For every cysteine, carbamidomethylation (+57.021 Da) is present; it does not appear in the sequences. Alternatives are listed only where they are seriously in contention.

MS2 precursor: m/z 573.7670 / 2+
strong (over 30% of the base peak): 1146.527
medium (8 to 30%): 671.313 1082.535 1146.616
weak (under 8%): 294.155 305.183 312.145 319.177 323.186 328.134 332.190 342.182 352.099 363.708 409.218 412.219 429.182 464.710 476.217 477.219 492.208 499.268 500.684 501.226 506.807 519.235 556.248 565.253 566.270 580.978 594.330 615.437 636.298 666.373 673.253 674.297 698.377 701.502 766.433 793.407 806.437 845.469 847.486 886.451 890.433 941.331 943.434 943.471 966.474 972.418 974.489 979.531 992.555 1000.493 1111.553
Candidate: M(ox)GGK(hib)DFSFR
Assignment confidence: doubtful
Ion assignments: {"1146.527": "parent", "671.313": "y5", "409.218": "y3", "972.418": "b8", "565.253": "parent-NH3++", "476.217": "b4", "412.219": "b4-CH4SO"}

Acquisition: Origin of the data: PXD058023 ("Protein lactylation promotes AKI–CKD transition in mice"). The sample material stems from Mus musculus. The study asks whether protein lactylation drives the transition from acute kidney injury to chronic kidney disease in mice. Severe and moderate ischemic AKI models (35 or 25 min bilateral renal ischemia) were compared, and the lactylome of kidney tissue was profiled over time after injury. Proteins were subjected to digestion with trypsin. Note that the instrument was timsTOF Pro. Charge deconvolution was applied to those fragments whose charge was readable.